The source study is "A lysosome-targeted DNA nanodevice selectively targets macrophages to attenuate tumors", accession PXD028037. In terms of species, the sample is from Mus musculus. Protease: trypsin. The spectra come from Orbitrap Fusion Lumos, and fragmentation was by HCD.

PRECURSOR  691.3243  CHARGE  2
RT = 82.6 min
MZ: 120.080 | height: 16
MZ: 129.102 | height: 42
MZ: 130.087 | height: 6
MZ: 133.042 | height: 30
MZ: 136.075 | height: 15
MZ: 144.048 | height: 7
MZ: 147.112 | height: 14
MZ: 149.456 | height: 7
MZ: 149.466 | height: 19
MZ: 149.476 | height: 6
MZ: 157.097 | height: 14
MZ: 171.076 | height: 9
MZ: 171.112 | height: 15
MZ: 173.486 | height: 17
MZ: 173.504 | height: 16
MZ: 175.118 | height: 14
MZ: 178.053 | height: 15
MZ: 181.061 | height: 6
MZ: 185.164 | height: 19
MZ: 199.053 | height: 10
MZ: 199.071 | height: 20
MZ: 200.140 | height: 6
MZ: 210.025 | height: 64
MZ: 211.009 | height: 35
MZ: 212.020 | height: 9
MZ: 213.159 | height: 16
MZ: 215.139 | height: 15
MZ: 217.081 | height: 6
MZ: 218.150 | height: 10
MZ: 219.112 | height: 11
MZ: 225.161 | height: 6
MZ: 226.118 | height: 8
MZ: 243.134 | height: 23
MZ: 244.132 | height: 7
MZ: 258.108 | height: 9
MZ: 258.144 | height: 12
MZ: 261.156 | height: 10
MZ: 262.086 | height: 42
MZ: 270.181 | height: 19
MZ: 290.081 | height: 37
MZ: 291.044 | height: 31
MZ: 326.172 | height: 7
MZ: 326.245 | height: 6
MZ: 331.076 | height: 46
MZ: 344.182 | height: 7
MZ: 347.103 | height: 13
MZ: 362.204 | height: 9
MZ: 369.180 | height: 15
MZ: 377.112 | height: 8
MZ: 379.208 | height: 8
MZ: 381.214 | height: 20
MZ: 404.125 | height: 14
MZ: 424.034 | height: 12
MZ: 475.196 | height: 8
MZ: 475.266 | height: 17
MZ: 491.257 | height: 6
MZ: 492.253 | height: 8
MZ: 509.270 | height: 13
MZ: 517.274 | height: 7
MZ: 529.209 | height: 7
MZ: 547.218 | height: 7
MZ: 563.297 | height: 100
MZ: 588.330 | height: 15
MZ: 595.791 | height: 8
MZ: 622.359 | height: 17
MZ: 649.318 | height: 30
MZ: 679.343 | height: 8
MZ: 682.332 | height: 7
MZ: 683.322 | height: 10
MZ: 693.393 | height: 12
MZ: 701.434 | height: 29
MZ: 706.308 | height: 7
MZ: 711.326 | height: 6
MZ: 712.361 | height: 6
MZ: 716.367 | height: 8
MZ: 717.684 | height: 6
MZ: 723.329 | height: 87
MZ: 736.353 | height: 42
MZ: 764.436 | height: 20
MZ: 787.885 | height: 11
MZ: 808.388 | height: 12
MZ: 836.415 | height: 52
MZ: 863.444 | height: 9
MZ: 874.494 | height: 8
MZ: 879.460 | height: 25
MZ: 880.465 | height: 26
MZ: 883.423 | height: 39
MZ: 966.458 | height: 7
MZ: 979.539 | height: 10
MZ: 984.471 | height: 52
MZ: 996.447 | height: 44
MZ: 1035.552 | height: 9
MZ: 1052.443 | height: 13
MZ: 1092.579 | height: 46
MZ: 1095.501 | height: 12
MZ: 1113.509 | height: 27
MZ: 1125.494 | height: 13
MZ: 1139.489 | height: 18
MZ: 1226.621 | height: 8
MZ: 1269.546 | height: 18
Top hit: C[Carbamidomethyl]EGGVDAALQYAK
Match confidence: 0.99
PTMs: carbamidomethylation on C1
Precursor error: -0.2 ppm
Bond coverage: 11 of 12
Species: Mus musculus
Measured neutral mass: 1380.634 Da
Residues the ladder does not order: C1-E2
Fragment assignments:
* 129.102 = y1-H2O
* 130.087 = y1-NH3
* 133.042 = a1
* 136.075 = imm. Y
* 147.112 = y1
* 200.140 = y2-H2O
* 218.150 = y2
* 262.086 = a2
* 290.081 = b2
* 347.103 = b3
* 381.214 = y3
* 404.125 = b4
* 492.253 = y4-NH3
* 509.270 = y4
* 622.359 = y5
* 682.332 = precursor-H2O²⁺
* 693.393 = y6
* 764.436 = y7
* 879.460 = y8
* 880.465 = y8 iso1
* 1035.552 = y10
* 1092.579 = y11